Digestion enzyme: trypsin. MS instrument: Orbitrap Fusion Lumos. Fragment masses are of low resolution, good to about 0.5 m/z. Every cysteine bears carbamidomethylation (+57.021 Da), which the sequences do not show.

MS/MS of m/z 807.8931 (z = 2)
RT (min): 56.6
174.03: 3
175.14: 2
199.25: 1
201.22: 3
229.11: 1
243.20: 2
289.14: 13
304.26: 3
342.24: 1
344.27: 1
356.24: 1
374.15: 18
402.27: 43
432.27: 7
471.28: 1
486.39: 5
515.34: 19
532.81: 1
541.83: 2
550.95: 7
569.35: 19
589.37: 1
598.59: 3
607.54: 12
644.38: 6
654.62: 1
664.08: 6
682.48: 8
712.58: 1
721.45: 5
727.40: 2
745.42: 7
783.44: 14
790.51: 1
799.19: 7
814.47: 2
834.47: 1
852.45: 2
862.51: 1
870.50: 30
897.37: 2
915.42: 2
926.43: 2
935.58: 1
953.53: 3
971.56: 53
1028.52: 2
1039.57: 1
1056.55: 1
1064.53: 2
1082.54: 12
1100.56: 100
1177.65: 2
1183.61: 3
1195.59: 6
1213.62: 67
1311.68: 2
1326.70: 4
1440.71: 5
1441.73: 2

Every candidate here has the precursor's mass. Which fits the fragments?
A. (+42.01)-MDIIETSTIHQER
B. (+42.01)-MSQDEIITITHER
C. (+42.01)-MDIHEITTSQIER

Candidate A. Counting the matched b and y ions gives 25 for A, 8 for B and 14 for C.

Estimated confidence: very strong
Peaks accounted for: b1 at 174.03, y1 at 175.14, b2 at 289.14, y2 at 304.26, a3 at 374.15, b3 at 402.27, y3 at 432.27, y8++ at 486.39, b4 at 515.34, y9-H2O++ at 541.83, y9++ at 550.95, y4 at 569.35, y10++ at 607.54, b5 at 644.38, y11++ at 664.08, y5 at 682.48, y12++ at 721.45, b6-H2O at 727.40, b6 at 745.42, y6 at 783.44, b7-H2O at 814.47, y7 at 870.50, b8-H2O at 915.42, y8-H2O at 953.53, y8 at 971.56, b9-H2O at 1028.52, y9-H2O at 1082.54, y9 at 1100.56, b10 at 1183.61, y10-H2O at 1195.59, y10 at 1213.62, b11 at 1311.68, y11 at 1326.70, b12 at 1440.71